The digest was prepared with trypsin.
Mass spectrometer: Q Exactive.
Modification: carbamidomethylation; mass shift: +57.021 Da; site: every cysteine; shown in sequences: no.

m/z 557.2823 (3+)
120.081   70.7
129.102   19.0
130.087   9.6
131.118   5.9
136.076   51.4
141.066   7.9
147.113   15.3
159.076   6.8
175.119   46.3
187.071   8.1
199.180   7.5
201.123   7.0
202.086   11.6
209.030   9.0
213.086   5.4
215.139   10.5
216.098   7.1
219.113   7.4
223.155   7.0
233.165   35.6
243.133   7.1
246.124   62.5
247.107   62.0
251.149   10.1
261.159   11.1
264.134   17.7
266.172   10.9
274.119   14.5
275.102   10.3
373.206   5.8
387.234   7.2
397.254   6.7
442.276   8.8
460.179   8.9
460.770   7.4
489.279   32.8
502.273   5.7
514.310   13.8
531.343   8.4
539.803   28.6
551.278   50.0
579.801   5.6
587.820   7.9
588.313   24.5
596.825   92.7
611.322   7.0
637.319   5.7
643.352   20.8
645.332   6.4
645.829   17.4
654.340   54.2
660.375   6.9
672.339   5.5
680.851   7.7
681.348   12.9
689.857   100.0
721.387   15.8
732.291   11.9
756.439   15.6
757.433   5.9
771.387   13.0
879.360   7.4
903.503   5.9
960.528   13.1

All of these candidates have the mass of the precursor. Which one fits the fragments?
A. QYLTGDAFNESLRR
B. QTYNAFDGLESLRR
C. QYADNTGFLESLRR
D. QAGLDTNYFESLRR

Select C (QYADNTGFLESLRR). Series b and y, matched ions: 6 for A, 6 for B, 11 for C and 5 for D.

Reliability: 99%
Interpreted peaks:
689.857 y12²⁺
596.825 y10²⁺
120.081 imm(F)
654.340 y11²⁺
136.076 imm(Y)
551.278 parent-H2O³⁺
175.119 y1
233.165 internal FL-CO
489.279 y8²⁺
539.803 y9²⁺
588.313 y10-NH3²⁺
643.352 y5-NH3
264.134 a2
645.829 y11-NH3²⁺
756.439 y6-NH3
274.119 b2-H2O
514.310 y4-NH3
960.528 y8-NH3
771.387 y13²⁺
681.348 y12-NH3²⁺
732.291 b7-H2O
261.159 internal FL
266.172 y4²⁺
215.139 internal LE-CO
275.102 b2-NH3
460.179 b4-H2O
187.071 internal AD
141.066 internal TG-H2O
587.820 y10-H2O²⁺
680.851 y12-H2O²⁺
460.770 y7²⁺
879.360 b8-H2O
387.234 y6²⁺
243.133 internal LE
216.098 internal NT
201.123 internal SL
660.375 y5
159.076 internal TG
645.332 y11-H2O²⁺
903.503 y7-NH3